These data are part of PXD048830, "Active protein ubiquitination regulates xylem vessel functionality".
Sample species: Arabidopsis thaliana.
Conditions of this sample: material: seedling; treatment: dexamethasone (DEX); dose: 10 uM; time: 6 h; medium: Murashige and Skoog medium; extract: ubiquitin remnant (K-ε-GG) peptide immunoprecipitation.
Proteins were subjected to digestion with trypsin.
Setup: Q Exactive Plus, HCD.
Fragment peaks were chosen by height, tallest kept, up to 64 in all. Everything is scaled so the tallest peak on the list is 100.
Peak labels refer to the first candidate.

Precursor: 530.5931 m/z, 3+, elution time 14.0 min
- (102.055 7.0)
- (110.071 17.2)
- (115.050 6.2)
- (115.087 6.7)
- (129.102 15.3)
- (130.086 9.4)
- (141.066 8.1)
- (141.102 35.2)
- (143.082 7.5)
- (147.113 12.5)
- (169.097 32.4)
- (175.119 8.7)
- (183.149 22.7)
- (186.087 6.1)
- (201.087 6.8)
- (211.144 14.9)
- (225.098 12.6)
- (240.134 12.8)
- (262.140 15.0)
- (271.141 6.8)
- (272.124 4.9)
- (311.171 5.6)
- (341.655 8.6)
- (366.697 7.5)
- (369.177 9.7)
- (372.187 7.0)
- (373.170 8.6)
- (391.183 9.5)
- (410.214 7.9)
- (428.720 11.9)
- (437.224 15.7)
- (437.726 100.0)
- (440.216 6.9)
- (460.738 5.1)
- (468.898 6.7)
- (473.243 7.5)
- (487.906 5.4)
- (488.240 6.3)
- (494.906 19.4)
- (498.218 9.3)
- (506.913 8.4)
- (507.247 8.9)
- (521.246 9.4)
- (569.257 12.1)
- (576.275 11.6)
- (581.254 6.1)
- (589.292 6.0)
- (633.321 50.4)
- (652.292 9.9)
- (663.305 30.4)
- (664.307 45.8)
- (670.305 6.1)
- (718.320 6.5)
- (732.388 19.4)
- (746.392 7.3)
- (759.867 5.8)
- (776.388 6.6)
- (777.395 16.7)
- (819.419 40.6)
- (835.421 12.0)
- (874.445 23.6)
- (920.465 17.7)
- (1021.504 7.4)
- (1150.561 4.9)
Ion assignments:
633.321  y4
819.419  y6
141.102  a2
169.097  b2
732.388  y5
920.465  y7
129.102  y1-H2O
262.140  y2
240.134  b3
147.113  y1
569.257  b6
652.292  b7-H2O
369.177  PAAE internal
391.183  y3
130.086  y1-NH3
498.218  PAAEE internal
507.247  y13+++ M+1
373.170  y3-H2O
506.913  y13+++
410.214  y6++
366.697  y5++
102.055  immonium E
440.216  b5
670.305  b7
759.867  y13++
311.171  b4
460.738  y7++
1150.561  y9
272.124  AAE internal
Suggested sequence: APAAEETTSVK[+114.0429]EDK 99%
Error: -0.4 ppm
Bonds covered: 13 of 13
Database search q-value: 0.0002
Residues the ladder does not order: none